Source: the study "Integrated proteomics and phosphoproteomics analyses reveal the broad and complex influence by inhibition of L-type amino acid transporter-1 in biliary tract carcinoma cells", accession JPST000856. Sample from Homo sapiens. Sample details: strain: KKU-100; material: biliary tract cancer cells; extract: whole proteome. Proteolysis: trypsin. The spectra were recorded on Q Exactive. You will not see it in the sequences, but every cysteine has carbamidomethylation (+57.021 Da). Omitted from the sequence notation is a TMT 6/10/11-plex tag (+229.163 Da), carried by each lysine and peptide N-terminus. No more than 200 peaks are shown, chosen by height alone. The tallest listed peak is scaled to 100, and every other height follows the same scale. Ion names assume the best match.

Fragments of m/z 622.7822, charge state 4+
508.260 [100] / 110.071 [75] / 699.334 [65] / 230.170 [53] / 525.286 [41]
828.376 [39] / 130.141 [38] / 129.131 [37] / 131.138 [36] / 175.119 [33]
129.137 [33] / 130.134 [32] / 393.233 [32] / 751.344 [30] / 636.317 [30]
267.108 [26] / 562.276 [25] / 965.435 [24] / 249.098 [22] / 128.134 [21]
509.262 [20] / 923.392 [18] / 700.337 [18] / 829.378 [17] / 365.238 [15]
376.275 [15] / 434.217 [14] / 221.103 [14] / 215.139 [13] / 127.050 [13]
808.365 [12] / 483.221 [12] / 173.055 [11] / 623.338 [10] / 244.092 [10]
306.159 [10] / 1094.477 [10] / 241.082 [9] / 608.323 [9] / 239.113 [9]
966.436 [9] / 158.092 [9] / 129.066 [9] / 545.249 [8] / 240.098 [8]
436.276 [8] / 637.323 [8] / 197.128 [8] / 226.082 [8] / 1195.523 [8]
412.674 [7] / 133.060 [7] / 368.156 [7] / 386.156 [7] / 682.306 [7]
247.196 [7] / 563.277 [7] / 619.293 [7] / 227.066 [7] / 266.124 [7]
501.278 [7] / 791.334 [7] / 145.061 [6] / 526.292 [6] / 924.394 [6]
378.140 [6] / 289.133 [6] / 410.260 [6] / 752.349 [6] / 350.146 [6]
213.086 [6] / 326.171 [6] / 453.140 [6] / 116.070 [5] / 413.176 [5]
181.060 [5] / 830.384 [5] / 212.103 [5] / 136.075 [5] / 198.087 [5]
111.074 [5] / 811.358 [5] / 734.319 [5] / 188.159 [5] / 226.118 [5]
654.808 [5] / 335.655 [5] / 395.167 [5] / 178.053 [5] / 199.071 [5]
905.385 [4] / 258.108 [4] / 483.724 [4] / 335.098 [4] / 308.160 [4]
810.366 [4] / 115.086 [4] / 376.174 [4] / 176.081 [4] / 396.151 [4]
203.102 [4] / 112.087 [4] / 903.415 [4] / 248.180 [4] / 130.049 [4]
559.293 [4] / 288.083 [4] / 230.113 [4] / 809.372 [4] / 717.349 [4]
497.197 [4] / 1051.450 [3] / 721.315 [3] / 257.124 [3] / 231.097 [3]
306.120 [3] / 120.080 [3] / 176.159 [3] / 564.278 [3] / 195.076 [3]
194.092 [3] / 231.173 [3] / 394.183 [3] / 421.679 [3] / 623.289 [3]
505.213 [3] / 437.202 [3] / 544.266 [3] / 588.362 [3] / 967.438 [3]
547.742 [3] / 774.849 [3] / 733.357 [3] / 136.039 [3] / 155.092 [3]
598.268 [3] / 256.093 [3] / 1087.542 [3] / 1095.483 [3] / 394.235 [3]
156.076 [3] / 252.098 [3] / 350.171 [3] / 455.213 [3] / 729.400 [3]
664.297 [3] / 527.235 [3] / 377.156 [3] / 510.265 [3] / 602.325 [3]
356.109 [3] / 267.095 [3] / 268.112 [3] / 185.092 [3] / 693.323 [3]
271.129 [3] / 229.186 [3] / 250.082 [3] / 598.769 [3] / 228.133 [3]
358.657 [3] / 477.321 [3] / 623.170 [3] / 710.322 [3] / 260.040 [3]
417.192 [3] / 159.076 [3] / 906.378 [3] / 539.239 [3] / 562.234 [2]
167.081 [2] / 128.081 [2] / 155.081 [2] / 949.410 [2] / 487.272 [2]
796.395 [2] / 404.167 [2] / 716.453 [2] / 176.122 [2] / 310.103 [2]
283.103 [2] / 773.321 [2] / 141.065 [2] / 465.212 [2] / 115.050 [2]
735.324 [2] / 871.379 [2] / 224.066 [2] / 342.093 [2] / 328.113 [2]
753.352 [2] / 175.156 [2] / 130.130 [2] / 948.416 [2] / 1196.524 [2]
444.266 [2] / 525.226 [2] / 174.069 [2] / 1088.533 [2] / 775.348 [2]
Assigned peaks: y1 +R at 175.119, y2 +M at 306.159, y3 +Q at 434.217, y4 +Q at 562.276, y5 +H at 699.334, y5^2+ at 350.171, y6 +E at 828.376, y7 +H at 965.435, y7^2+ at 483.221, y8 +E at 1094.477, y8^2+ at 547.742, y9 +T at 1195.523, y9^2+ at 598.268, y10^2+ +L at 654.808, b1 +Y at 393.233, b2 +D at 508.260, b3 +Q at 636.317, b4 +D at 751.344, b5 +G at 808.365, b6 +D at 923.392, b7 +Q at 1051.450, y1-NH3 at 158.092, y2-NH3 at 289.133, y3-NH3 at 417.192, y4-H2O at 544.266, y4-NH3 at 545.249, y5-NH3 at 682.306, y6-H2O at 810.366, y7-NH3 at 948.416, y11-H2O^2+ at 710.322, y12-NH3^2+ at 774.849, b3-NH3 at 619.293, b4-NH3 at 734.319, b5-NH3 at 791.334, b6-H2O at 905.385, a1 at 365.238, a3 at 608.323, int. DG-CO at 145.061, int. DG at 173.055, int. LT-H2O at 197.128, int. TE-CO at 203.102, int. TE-H2O at 213.086, int. LT at 215.139, int. QE-CO at 230.113, int. TE at 231.097, int. EH-CO at 239.113, int. QE-H2O at 240.098, int. DQ at 244.092, int. EH-H2O at 249.098, int. QQ at 257.124, int. QE at 258.108, int. HQ at 266.124, int. EH at 267.108, int. DGD at 288.083, int. TEH-H2O at 350.146, int. TEH at 368.156, int. EHQ-H2O at 377.156, int. EHE-H2O at 378.140, int. HEH-H2O at 386.156, int. HQQ at 394.183, int. EHQ at 395.167, int. EHE at 396.151, int. HEH at 404.167, int. TEHE at 497.197, int. HQQM at 525.226, imm. H at 110.071, imm. R-NH3 at 112.087, imm. Y at 136.075, intact tag at 230.170, reporter ion at 128.134, reporter ion at 129.131, reporter ion at 129.137, reporter ion at 130.130, reporter ion at 130.134, reporter ion at 130.141, reporter ion at 131.138, imm. H isotope at 111.074, y1 isotope at 176.122, intact tag isotope at 231.173, int. EH isotope at 268.112, b1 isotope at 394.235, y7^2+ isotope at 483.724, b2 isotope at 509.262, b2 2nd isotope at 510.265, y4 isotope at 563.277, y4 2nd isotope at 564.278, y9^2+ isotope at 598.769, b3 isotope at 637.323, y5 isotope at 700.337, b4-NH3 isotope at 735.324, b4 isotope at 752.349, b4 2nd isotope at 753.352, y12-NH3^2+ isotope at 775.348, b5 isotope at 809.372, y6 isotope at 829.378, y6 2nd isotope at 830.384, b6 isotope at 924.394, y7 isotope at 966.436, y7 2nd isotope at 967.438, y8 isotope at 1095.483, y9 isotope at 1196.524
Possible peptides:
  YDQDGDQELTEHEHQQMR - 0.99
Modified residues: only the fixed ones; Mass error: +2.9 ppm; Backbone bonds with an ion: 17 of 17; Observed mass: 2487.100 Da; Order taken from the database: none